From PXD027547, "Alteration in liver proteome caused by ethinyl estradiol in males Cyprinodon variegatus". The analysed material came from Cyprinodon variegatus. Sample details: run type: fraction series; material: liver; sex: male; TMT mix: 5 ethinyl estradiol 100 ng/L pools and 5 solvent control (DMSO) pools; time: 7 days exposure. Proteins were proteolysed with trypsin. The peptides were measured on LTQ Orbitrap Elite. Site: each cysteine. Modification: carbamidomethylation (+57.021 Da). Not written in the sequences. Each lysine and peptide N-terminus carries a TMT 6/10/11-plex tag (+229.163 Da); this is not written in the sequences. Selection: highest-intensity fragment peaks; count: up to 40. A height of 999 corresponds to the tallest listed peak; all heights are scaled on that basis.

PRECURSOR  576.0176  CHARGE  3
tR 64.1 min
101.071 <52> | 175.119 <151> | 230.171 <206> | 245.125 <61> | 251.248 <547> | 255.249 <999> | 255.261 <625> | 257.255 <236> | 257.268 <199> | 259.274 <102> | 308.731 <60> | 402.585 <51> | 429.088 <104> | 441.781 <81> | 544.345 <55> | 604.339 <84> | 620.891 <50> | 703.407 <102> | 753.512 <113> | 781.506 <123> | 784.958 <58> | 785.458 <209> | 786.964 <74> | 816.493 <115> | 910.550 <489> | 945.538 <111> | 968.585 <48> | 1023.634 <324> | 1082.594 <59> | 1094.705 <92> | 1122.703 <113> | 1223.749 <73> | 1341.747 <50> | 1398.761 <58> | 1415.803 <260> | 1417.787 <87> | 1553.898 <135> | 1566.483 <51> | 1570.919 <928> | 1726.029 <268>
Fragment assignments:
  175.119 y1
  604.339 y5
  703.407 y6
  816.493 y7
  945.538 y8
  1082.594 y9
  781.506 b3
  910.550 b4
  1023.634 b5
  1122.703 b6
  1223.749 b7
  245.125 y2-NH3
  753.512 a3
  1094.705 a6
  1726.029 p
  101.071 imm(Q)
  230.171 tag ion
ID: GKHELVTQLSR [99%]
Mods: only the fixed ones | Elemental formula: C70[13C]8H134N20[15N]2O21 | Cleavages seen: 7 of 10 | Organism: Cyprinodon variegatus | Order taken from the database: G1-K2, Q8-S10